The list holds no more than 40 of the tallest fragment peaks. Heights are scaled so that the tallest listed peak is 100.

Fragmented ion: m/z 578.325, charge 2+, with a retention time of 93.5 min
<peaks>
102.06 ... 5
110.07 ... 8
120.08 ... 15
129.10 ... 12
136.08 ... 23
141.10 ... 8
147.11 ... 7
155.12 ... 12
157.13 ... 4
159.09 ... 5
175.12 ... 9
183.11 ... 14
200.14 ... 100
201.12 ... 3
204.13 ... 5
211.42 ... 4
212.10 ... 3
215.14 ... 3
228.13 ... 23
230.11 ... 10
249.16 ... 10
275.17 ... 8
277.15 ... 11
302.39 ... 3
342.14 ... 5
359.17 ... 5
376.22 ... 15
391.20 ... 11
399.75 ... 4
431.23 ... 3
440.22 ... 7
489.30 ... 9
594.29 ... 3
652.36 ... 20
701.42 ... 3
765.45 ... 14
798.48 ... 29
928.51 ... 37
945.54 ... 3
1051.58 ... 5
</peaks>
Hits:
1. NIYIYLTAGK: very strong, 99%
Chemical formula: C55H86N12O15
Matched intensity: 68%
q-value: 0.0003
Source protein: Plexin-C1 (Plxnc1, Q9QZC2)
Organism: Mus musculus
Observed mass: 1154.635 Da
Fragment ions:
  147.11 y1 +K
  204.13 y2 +G
  275.17 y3 +A
  376.22 y4 +T
  489.30 y5 +L
  652.36 y6 +Y
  765.45 y7 +I
  928.51 y8 +Y
  228.13 b2 +NI
  391.20 b3 +Y
  129.10 y1-H2O
  200.14 a2
  212.10 internal TAG-H2O
  215.14 internal LT
  230.11 internal TAG
  249.16 internal IY-CO
  277.15 internal IY
  440.22 internal YIY
  136.08 immonium Y

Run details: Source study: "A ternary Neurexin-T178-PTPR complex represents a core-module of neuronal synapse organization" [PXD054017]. Species in the dataset: Mus musculus and Rattus norvegicus. Conditions of this sample: material: brain membrane fraction; treatment: none (input membranes); method: Q Exactive HF-X, HCD top25. The peptides come from proteins digested with trypsin. Precursors were fragmented using HCD.